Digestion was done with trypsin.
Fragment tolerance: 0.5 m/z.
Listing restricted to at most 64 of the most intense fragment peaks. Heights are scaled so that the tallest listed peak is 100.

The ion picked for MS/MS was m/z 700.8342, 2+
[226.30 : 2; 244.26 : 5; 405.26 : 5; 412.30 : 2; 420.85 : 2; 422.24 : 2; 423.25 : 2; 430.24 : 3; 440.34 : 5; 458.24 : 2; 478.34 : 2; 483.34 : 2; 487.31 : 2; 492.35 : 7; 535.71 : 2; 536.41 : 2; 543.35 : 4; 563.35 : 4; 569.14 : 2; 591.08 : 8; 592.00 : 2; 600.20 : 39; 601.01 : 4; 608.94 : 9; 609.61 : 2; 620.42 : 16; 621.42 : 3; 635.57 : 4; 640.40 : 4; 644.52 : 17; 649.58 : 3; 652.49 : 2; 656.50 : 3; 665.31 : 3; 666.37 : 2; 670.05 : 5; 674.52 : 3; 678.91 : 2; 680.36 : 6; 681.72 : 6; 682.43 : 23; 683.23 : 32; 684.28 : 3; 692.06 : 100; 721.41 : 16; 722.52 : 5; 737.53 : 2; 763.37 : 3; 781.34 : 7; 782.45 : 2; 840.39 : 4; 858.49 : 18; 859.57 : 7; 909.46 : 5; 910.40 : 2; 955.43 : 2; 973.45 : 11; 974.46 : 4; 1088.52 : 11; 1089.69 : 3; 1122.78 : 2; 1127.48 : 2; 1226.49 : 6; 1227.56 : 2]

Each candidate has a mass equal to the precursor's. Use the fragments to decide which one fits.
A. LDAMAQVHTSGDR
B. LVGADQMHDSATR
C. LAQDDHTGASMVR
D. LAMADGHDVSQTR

C

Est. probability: 0.99
What each peak is:
405.26  y3
487.31  y9 2+
492.35  y4
543.35  b5
563.35  y5
608.94  y11 2+
620.42  y6
621.42  y6 iso1
644.52  y12 2+
680.36  b6
692.06  p-H2O 2+
721.41  y7
722.52  y7 iso1
763.37  b7-H2O
781.34  b7
782.45  b7 iso1
840.39  y8-H2O
858.49  y8
859.57  y8 iso1
909.46  b9
910.40  b9 iso1
955.43  y9-H2O
973.45  y9
974.46  y9 iso1
1088.52  y10
1089.69  y10 iso1
1127.48  b11
1226.49  b12
1227.56  b12 iso1